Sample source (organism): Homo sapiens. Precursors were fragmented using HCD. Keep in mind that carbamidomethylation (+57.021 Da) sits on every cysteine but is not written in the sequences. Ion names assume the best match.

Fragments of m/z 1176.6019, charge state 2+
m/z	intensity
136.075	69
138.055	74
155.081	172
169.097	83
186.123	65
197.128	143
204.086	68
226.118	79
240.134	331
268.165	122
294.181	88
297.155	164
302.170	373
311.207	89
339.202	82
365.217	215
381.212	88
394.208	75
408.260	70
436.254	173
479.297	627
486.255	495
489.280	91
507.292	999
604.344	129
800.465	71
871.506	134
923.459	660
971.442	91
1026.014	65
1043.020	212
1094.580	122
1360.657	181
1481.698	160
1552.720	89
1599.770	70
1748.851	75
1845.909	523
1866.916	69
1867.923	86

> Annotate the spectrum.
155.081 b2 | 169.097 PA internal | 197.128 PV internal | 226.118 QP internal | 240.134 PAA internal | 268.165 b3 | 294.181 PPV internal | 302.170 y3 | 365.217 b4 | 381.212 PSPV internal | 408.260 a5 | 436.254 b5 | 479.297 a6 | 486.255 y5 | 489.280 b6-H2O | 507.292 b6 | 604.344 b7 | 800.465 b9 | 871.506 b10 | 923.459 y17^2 | 971.442 y9 | 1026.014 b20^2 | 1043.020 y20^2 | 1481.698 y13 | 1748.851 y16 | 1845.909 y17

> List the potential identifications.
1) GPLPAAPPVAPERQPSWDPSPVS [confident, 99%]